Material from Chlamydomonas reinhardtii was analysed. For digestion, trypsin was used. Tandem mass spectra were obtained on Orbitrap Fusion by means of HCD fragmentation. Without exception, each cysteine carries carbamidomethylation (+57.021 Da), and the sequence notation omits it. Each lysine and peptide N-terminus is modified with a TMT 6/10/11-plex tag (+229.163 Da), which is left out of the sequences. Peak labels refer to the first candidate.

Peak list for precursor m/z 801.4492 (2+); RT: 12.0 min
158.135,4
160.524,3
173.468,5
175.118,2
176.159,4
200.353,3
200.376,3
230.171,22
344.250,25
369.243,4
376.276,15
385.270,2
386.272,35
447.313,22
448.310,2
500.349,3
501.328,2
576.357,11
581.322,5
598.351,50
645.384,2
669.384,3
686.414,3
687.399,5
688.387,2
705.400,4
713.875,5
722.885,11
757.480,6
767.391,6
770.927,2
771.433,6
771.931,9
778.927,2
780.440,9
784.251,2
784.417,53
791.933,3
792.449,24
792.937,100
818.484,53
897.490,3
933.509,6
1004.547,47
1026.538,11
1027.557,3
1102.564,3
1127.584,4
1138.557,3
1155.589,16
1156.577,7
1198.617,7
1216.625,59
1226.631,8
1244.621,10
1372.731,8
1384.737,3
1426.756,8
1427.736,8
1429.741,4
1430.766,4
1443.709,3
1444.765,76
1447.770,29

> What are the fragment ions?
y1 376.28
y2 447.31
y3 576.36
y4 705.40
y5 818.48
y6 933.51
y7 1004.55
y9 1216.63
b1 386.27
b3 598.35
b4 669.38
b5 784.42
b6 897.49
b7 1026.54
b8 1155.59
b9 1226.63
y9-H2O 1198.62
b3-NH3 581.32
b5-NH3 767.39
b8-NH3 1138.56
a8 1127.58
prec-H2O^2+ 792.45
prec-NH3^2+ 792.94
cleaved tag 230.17

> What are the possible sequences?
RPDADLEEAK
Certainty: almost certain, 99%

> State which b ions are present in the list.
b1, b3, b4, b5, b6, b7, b8 and b9.

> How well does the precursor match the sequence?
Computed m/z 801.4486, giving +0.8 ppm error.

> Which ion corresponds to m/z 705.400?
Identity of m/z 705.400: y4 - the last 4 residues (EEAK), charge 1+.

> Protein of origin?
Uncharacterized protein (CHLRE_12g546600v5, A8IYA1), residues 274 to 283.